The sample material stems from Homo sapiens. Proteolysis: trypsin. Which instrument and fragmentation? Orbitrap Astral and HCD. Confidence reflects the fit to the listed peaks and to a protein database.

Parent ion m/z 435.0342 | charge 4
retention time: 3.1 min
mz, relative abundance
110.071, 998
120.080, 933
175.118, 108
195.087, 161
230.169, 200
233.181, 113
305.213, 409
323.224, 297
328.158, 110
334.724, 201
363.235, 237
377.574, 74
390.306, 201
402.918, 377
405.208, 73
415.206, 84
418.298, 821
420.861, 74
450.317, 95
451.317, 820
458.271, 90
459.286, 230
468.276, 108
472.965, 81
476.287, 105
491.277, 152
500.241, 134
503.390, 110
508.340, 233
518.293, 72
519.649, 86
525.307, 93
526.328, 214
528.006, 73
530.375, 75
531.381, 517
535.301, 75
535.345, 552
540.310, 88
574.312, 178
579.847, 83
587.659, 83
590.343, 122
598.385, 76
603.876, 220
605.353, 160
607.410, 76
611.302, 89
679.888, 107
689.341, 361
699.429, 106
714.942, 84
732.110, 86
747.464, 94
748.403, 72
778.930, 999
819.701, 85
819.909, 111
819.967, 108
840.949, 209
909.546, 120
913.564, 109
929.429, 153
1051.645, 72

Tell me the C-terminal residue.
Lysine (K).

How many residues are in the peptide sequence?
Peptide length = 7 residues.

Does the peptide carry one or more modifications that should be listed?
Yes. Mods: a TMTpro tag on the N-terminus, a TMTpro tag on K5 and a TMTpro tag on K7.

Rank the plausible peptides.
* (tmtpro)-LLHEK(tmtpro)GK(tmtpro)	high

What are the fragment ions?
ion	m/z
imm H	110.071
b1	418.298
y1	451.317
y4²⁺	535.345
b2	531.381
intact tag	305.213
y5³⁺	402.918
y2	508.340
y5²⁺	603.876
b3²⁺	334.724
a1	390.306
a2	503.390

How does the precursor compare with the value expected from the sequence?
Using the theoretical m/z of 435.0355, one obtains an error of -3.1 ppm.

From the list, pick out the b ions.
b1, b2 and b3.

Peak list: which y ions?
y1, y2, y4 and y5.

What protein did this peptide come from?
NACHT and WD repeat domain-containing protein 2 (NWD2, Q9ULI1), residues 217 to 223.